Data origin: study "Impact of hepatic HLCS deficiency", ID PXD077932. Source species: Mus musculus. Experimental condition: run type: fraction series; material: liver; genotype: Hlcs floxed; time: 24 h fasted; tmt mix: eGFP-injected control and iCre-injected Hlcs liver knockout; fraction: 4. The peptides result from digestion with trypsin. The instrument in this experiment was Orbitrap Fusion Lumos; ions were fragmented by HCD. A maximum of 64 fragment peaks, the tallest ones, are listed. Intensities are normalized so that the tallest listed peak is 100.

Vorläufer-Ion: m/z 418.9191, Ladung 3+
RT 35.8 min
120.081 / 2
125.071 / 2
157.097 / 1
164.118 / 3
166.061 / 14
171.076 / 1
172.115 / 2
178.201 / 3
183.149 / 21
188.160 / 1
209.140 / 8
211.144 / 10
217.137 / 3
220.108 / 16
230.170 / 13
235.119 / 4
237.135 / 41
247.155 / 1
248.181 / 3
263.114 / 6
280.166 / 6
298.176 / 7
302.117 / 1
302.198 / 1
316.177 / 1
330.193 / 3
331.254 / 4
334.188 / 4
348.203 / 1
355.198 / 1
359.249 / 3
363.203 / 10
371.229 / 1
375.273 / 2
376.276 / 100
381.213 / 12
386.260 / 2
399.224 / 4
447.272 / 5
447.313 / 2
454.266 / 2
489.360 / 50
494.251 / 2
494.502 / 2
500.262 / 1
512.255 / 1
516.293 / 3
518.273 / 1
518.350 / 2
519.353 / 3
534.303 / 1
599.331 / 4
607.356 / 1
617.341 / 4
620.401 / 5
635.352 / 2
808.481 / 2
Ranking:
* VHPISTMIK(tmt) (0.99)
Calculated monoisotopic mass: 1253.7369 Da | Mass error: -1.1 ppm | Bonds covered: 7 of 8 | Protein match: L-lactate dehydrogenase A chain (Ldha, P06151) | Neutral mass: 1253.735 Da | Stretches of unproven order: V1-H2
Assignments: 183.149 is int(PI-CO), 209.140 is a2, 211.144 is int(PI), 230.170 is intact tag, 235.119 is int(HP), 237.135 is b2, 280.166 is int(PIS-H2O), 298.176 is int(PIS), 316.177 is b3-H2O, 334.188 is b3, 348.203 is int(HPI), 359.249 is y1-NH3, 376.276 is y1, 399.224 is int(PIST), 447.272 is b4, 489.360 is y2, 516.293 is b5-H2O, 534.303 is b5, 607.356 is a6, 617.341 is b6-H2O, 620.401 is y3, 635.352 is b6, 808.481 is y5